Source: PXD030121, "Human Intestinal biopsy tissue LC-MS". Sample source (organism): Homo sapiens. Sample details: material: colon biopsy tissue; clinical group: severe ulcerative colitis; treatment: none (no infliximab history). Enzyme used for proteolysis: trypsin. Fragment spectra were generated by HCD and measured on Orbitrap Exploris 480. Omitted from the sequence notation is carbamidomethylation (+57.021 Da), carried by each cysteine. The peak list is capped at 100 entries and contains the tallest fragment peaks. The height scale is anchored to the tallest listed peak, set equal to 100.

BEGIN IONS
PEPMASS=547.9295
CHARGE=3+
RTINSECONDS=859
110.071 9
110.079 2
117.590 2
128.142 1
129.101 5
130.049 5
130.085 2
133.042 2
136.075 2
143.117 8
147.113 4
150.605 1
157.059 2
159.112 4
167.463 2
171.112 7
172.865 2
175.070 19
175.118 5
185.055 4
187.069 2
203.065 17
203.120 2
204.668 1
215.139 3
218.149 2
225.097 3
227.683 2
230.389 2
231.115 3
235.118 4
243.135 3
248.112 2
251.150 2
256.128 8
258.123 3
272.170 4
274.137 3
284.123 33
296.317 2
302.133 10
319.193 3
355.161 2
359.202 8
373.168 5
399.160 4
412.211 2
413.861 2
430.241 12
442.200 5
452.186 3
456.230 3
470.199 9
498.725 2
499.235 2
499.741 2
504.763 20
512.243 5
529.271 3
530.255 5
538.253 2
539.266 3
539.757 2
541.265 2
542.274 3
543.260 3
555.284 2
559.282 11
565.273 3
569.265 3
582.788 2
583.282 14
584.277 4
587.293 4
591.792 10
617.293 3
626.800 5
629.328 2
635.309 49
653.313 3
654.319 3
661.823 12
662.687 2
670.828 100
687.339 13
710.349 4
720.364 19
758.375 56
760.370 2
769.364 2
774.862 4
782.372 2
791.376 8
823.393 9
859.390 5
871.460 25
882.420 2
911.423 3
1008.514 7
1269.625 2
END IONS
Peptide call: DSVASSSHIAQEASPR
Confidence: almost certain, 99%
Mass error: -5.3 ppm; Matched intensity: 72%; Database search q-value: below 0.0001; Source protein: Sickle tail protein homolog (KIAA1217, Q5T5P2); Taxon: Homo sapiens; Neutral mass: 1640.767 Da
Fragment assignments:
ion	m/z
immonium H	110.071
int(VA-CO)	143.117
int(VA)	171.112
a2	175.070
y1	175.118
b2-H2O	185.055
b2	203.065
int(SH)	225.097
int(HI)	251.150
int(ASP)	256.128
y2	272.170
a3	274.137
b3-H2O	284.123
b3	302.133
b4-H2O	355.161
y3	359.202
b4	373.168
int(SSSH)	399.160
y4	430.241
y9 2+	504.763
y5-H2O	541.265
y5	559.282
y11-H2O 2+	582.788
y11-NH3 2+	583.282
y11 2+	591.792
y12-NH3 2+	626.800
y12 2+	635.309
y13-H2O 2+	661.823
y13 2+	670.828
y6	687.339
y14 2+	720.364
y7	758.375
y8	871.460
y9	1008.514